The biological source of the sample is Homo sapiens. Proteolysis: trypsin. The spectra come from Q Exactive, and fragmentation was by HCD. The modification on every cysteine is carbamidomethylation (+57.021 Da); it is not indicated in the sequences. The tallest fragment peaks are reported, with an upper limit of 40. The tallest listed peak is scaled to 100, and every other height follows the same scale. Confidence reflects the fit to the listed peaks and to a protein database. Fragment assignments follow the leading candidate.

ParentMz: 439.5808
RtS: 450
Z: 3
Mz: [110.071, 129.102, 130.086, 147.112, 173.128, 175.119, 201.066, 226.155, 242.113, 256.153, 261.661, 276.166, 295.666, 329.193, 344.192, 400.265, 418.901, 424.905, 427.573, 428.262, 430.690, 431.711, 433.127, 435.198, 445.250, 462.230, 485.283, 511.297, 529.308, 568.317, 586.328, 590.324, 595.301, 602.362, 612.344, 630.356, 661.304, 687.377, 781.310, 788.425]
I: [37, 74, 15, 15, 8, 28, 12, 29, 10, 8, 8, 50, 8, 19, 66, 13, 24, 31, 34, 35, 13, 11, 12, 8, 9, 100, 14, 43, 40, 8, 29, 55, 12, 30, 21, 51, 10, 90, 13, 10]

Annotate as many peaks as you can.
175.12	y1
226.16	int PK
256.15	b5-H2O++
276.17	y2
295.67	y5++
329.19	b3
344.19	y6++
400.27	a4
428.26	b4
462.23	y4
511.30	b5-H2O
529.31	b5
590.32	y5
602.36	a6
612.34	b6-H2O
630.36	b6
687.38	y6
788.43	y7

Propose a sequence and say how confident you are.
RTAVTTPKGETR 99%